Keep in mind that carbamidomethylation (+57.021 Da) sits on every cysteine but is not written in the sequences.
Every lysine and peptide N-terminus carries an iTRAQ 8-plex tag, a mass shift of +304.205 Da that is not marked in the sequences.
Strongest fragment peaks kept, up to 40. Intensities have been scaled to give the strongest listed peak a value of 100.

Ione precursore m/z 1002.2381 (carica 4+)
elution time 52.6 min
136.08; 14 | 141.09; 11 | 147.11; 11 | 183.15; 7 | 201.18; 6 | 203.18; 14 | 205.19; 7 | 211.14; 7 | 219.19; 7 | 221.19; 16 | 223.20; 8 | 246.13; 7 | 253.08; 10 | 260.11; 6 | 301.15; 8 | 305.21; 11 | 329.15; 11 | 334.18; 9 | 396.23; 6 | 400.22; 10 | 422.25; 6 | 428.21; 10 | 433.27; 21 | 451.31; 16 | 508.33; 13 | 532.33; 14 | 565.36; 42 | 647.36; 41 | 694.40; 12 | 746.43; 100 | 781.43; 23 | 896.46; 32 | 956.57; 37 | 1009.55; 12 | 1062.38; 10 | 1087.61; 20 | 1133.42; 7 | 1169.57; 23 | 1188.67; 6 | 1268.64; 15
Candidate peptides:
1) QVDVPIMTNDDCN(+0.98)AVYGIVGN(+0.98)GVVCIDSEGGK (confidence 30%)
2) QVDVPIMTNDDCNAVYGIVGN(+0.98)GVVCIDSEGGK picked at isotope +1 (confidence 25%)
3) QVDVPIMTN(+0.98)DDCNAVYGIVGN(+0.98)GVVCIDSEGGK (confidence 20%)
4) QVDVPIMTNDDCDAVYGIVGNGVVCIDSEGGK picked at isotope +1 (confidence 10%)
5) other (confidence 15%)
Measured neutral mass: 4004.923 Da
Fragment matches, assuming the first:
imm Y 136.08
int. PI-CO 183.15
int. PI 211.14
int. VC 260.11
int. VGN(+0.98)G 329.15
int. AVY 334.18
b1 433.27
y1 451.31
y2 508.33
b2 532.33
y3 565.36
b3 647.36
y4 694.40
b4 746.43
y5 781.43
y6 896.46
b6 956.57
y7 1009.55
b7 1087.61
y8 1169.57
b8 1188.67
y9 1268.64

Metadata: Source species: Penaeus vannamei. Sample details: material: hepatopancreas; treatment: white spot syndrome virus infection; time: 12 h post infection. Digestion protease: trypsin. Instrument for these spectra: Q Exactive HF.